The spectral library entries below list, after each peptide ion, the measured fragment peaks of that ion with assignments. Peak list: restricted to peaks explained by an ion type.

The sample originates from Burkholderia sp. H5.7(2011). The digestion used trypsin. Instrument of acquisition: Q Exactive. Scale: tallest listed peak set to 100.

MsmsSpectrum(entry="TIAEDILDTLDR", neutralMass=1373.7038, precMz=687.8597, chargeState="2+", peaks=[(173.092, 4, "internal-AE-CO"), (175.118, 15, "y1+"), (185.128, 3, "internal-IA"), (187.143, 100, "a2+"), (197.128, 2, "b2-H2O+"), (201.086, 6, "internal-AE"), (215.138, 32, "b2+"), (286.174, 7, "b3+"), (316.111, 9, "internal-AED"), (330.163, 1, "internal-LDT"), (429.193, 2, "internal-IAED"), (504.276, 13, "y4+"), (512.233, 1, "b5-H2O+"), (530.241, 4, "b5+"), (619.303, 13, "y5+"), (732.385, 15, "y6+"), (845.467, 9, "y7+"), (960.491, 9, "y8+"), (1072.519, 1, "y9-NH3+"), (1089.533, 5, "y9+"), (1160.579, 12, "y10+")])
Confidence in the match: 99%